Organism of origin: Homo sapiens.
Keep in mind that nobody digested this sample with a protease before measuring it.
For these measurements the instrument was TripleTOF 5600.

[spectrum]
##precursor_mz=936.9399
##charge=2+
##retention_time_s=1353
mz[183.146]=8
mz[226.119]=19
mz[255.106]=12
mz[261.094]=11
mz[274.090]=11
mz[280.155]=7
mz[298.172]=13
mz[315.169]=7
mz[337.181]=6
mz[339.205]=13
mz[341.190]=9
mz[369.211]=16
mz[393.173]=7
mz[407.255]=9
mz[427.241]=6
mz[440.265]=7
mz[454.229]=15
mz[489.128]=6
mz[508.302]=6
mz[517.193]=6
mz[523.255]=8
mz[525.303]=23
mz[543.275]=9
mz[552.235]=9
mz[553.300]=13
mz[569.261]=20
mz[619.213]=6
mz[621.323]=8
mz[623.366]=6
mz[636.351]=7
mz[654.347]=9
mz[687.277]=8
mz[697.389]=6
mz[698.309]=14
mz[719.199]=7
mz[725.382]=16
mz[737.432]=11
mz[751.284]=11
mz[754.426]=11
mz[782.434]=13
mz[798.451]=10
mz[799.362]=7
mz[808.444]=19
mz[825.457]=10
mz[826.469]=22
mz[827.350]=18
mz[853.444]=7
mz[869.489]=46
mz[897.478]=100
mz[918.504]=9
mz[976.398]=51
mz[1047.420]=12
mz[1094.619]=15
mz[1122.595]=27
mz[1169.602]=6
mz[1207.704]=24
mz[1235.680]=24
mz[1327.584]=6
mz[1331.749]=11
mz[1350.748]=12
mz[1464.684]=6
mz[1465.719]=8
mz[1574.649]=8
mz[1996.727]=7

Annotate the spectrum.
- y6, 751.284
- y8 +PQ, 976.398
- y9 +A, 1047.420
- b5, 553.300
- b6 +T, 654.347
- b7 +A, 725.382
- b8 +T, 826.469
- b9 +A, 897.478
- b11 +PQ, 1122.595
- b12 +L, 1235.680
- b13 +D, 1350.748
- b14 +D, 1465.719
- y2-H2O, 261.094
- b2-NH3, 255.106
- b6-H2O, 636.351
- b8-H2O, 808.444
- a3, 315.169
- a8, 798.451
- a9, 869.489
- internal-PQ, 226.119
- internal-PQL, 339.205
- internal-PQLD, 454.229
- internal-PQLDD, 569.261
- internal-PQLDDE, 698.309

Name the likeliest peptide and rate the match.
DRAPLTATAPQLDDEEM, probability 0.99

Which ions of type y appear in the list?
y6, y8 and y9.